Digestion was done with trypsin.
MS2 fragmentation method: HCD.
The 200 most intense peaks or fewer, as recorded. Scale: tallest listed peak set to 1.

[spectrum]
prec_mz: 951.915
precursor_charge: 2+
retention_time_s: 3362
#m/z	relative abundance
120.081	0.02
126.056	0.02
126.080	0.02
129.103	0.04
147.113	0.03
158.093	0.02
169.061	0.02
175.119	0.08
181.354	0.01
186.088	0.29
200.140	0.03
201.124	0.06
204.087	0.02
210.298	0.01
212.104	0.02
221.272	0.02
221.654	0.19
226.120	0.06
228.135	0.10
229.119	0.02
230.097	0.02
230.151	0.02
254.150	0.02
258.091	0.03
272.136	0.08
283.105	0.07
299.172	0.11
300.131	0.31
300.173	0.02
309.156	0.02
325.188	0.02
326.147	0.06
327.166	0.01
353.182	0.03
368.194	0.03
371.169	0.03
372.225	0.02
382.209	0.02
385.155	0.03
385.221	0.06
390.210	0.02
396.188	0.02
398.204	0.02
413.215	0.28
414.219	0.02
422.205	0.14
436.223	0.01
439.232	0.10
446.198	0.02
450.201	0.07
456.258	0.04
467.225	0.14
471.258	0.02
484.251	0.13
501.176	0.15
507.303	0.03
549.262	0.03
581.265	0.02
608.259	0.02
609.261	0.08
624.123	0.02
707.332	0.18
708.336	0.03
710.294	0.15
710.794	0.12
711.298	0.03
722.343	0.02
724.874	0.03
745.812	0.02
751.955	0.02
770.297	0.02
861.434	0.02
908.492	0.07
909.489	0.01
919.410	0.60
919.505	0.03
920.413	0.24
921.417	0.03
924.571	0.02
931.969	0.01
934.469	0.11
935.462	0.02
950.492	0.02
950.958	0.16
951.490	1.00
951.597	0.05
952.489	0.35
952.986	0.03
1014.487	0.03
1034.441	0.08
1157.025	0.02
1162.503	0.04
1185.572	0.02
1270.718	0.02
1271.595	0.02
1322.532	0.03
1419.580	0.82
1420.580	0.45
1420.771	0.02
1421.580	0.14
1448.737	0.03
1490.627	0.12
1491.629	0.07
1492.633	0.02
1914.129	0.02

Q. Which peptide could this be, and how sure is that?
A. {"NANLAPC[Carbamidomethyl]GADPDASWGMR": "firm"}

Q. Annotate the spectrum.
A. y1 +R = 175.119, y4 +WGM = 549.262, y6 +AS = 707.332, y8 +PD = 919.410, y9 +D = 1034.441, y11 +GA = 1162.503, y12 +C[Carbamidomethyl] = 1322.532, y13 +P = 1419.580, y13²⁺ = 710.294, y14 +A = 1490.627, y14²⁺ = 745.812, b2 +NA = 186.088, b3 +N = 300.131, b4 +L = 413.215, b5 +A = 484.251, b2-NH3 = 169.061, b3-NH3 = 283.105, b4-NH3 = 396.188, b5-NH3 = 467.225, a2 = 158.093, a3 = 272.136, a4 = 385.221, a5 = 456.258, int(NL-CO) = 200.140, int(NL) = 228.135, int(PC[Carbamidomethyl]-CO) = 230.097, int(PC[Carbamidomethyl]) = 258.091, int(ANL) = 299.172, int(PC[Carbamidomethyl]GAD) = 501.176, int(ANL) iso1 = 300.173, b4 iso1 = 414.219, y6 iso1 = 708.336, y13²⁺ iso1 = 710.794, y13²⁺ iso2 = 711.298, y8 iso1 = 920.413, y8 iso2 = 921.417, y13 iso1 = 1420.580, y13 iso2 = 1421.580, y14 iso1 = 1491.629, y14 iso2 = 1492.633

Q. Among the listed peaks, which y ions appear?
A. y1, y4, y6, y8, y9, y11, y12, y13 and y14.

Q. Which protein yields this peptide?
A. Actin-binding LIM protein 2 (ABLIM2, Q6H8Q1), residues 527 to 544.